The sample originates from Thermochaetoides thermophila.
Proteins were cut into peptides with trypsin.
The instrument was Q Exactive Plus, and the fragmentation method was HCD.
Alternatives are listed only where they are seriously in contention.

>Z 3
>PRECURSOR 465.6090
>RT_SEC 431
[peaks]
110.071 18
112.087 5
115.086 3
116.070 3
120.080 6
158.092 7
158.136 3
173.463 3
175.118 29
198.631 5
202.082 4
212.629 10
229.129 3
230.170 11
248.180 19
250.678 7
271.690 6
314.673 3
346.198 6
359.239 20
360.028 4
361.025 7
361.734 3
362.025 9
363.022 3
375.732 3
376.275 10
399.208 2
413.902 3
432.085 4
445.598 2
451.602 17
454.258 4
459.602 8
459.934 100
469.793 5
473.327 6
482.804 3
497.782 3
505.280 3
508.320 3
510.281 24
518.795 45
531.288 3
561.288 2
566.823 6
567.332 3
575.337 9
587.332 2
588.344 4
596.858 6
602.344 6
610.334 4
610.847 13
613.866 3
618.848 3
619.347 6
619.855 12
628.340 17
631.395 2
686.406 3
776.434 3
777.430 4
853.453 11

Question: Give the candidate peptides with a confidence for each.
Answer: [TMT6plex]-RRPQPGDLAR (99%)

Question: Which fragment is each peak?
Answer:
459.934  precursor-NH3+++
518.795  b7++
175.118  y1+
510.281  b7-NH3++
359.239  y3+
628.340  y6+
853.453  y8+
230.170  cleaved tag
575.337  b8++
459.602  precursor-H2O+++
158.092  y1-NH3+
566.823  b8-NH3++
271.690  b2++
602.344  b9-NH3++
112.087  Imm-R-NH3
610.334  y6-H2O+
314.673  y6++
531.288  y5+
505.280  y9++
375.732  b4-NH3++
229.129  y2-NH3+

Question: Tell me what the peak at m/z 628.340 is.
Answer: Peak m/z 628.340 -> y6+: the last 6 residues (PGDLAR), charge 1+.